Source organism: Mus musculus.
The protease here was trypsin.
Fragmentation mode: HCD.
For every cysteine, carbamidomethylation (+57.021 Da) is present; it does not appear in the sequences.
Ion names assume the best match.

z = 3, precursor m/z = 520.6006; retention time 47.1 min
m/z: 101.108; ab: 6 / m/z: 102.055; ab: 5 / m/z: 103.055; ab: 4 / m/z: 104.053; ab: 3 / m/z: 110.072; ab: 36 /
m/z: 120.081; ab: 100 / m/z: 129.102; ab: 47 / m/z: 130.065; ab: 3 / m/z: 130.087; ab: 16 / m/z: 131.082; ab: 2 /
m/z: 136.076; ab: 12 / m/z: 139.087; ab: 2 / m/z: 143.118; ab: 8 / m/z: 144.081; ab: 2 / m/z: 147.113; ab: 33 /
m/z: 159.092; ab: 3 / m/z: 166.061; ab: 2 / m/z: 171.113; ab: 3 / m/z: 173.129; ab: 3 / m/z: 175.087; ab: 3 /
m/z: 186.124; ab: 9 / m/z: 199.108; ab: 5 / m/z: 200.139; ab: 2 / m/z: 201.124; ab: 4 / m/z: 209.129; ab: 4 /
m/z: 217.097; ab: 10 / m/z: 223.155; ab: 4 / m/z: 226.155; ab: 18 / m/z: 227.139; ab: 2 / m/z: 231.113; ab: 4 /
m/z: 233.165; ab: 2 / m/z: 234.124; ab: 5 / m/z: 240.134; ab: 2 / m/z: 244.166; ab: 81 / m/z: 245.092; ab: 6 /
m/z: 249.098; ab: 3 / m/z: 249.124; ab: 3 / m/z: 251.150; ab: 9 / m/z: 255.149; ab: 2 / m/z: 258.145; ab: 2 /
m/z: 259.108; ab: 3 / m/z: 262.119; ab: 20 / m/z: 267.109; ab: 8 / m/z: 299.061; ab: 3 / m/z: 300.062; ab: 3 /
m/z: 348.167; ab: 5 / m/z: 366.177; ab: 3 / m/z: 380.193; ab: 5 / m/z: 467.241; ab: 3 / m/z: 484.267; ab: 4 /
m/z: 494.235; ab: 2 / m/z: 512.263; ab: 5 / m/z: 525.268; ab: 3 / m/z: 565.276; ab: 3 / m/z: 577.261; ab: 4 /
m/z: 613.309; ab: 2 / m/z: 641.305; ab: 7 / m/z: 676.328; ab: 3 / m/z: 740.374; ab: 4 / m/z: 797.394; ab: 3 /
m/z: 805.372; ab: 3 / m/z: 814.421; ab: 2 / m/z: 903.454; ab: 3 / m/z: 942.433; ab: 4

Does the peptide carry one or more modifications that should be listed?
No, none.

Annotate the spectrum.
147.113 is y1 +K | 244.166 is y2 +P | 262.119 is b2 +FN | 512.263 is b4 +LH | 641.305 is b5 +E | 740.374 is b6 +V | 797.394 is b7 +G | 129.102 is y1-H2O | 130.087 is y1-NH3 | 226.155 is y2-H2O | 227.139 is y2-NH3 | 245.092 is b2-NH3 | 234.124 is a2 | 484.267 is a4 | 613.309 is a5 | 186.124 is int GK | 223.155 is int LH-CO | 240.134 is int KE-H2O | 249.098 is int HE-H2O | 251.150 is int LH | 258.145 is int KE | 267.109 is int HE | 348.167 is int HEV-H2O | 366.177 is int HEV | 380.193 is int LHE | 494.235 is int NLHE | 101.108 is imm(K) | 102.055 is imm(E) | 110.072 is imm(H) | 120.081 is imm(F)

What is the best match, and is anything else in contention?
FNLHEVGKEFDPK [very high, 99%]